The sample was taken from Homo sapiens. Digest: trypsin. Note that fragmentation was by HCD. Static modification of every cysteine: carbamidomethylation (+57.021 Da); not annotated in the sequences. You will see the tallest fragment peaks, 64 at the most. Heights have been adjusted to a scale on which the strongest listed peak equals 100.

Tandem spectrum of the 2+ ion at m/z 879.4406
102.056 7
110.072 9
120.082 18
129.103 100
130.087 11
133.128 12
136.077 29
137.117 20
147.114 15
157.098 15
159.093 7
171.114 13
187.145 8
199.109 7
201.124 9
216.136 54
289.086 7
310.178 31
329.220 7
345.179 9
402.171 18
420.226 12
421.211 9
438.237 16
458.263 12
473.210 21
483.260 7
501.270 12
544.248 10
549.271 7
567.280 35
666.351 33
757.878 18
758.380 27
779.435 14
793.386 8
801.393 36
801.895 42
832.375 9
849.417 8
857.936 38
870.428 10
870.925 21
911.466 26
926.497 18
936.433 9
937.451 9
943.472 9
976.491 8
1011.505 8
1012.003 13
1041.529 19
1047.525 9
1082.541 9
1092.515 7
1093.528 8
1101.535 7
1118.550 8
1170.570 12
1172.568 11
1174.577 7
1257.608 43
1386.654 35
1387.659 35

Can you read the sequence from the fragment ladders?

In neutral form, the 2+ precursor at m/z 879.4406 has a mass of 1756.867 Da.

y series, reading in from the C-terminus, initial value water plus a proton (19.018):
y1 147.114: +128.096 = K
y2 310.178: +163.064 = Y
y3 438.237: +128.059 = Q
y4 567.280: +129.043 = E
y5 666.351: +99.071 = V
y6 779.435: +113.084 = L/I
y7 926.497: +147.062 = F
y8 1041.529: +115.032 = D
y9 1170.570: +129.041 = E
y10 1257.608: +87.038 = S
y11 1386.654: +129.046 = E
Spacing between the final y ion and MH+: 371.22 = a gap, left open

b series, read from the N-terminus, beginning at a proton (1.007):
b ion 157.098: +156.091 = a gap consistent with R, or G + V
b ion 501.270: +344.172 = a gap, left open
b ion 832.375: +331.105 = a gap, left open

From b 157.098, y 1386.654 and the neutral mass: 215.13 = a gap consistent with K + S

From these steps alone: <156.091><215.13>ESEDFLVEQYK. Leu and Ile weigh the same, so both are written L.

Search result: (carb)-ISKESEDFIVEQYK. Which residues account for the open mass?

Gap 156.091 -> (carb)-I (156.090)
Gap 215.13 -> SK (215.127)
The peptide's calculated mass is 1756.852 Da.

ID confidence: 99%
Fragment assignments: 102.056 -> immonium E | 120.082 -> immonium F | 129.103 -> a1 | 130.087 -> y1-NH3 | 136.077 -> immonium Y | 147.114 -> y1 | 157.098 -> b1 | 216.136 -> a2 | 310.178 -> y2 | 345.179 -> internal-SKE | 420.226 -> y3-H2O | 421.211 -> y3-NH3 | 438.237 -> y3 | 483.260 -> b4-H2O | 501.270 -> b4 | 549.271 -> y4-H2O | 567.280 -> y4 | 666.351 -> y5 | 757.878 -> y12++ | 758.380 -> y12++ iso1 | 779.435 -> y6 | 801.393 -> y13++ | 801.895 -> y13++ iso1 | 832.375 -> b7 | 870.428 -> prec-H2O++ | 870.925 -> prec-NH3++ | 926.497 -> y7 | 1041.529 -> y8 | 1170.570 -> y9 | 1174.577 -> b10-NH3 | 1257.608 -> y10 | 1386.654 -> y11 | 1387.659 -> y11 iso1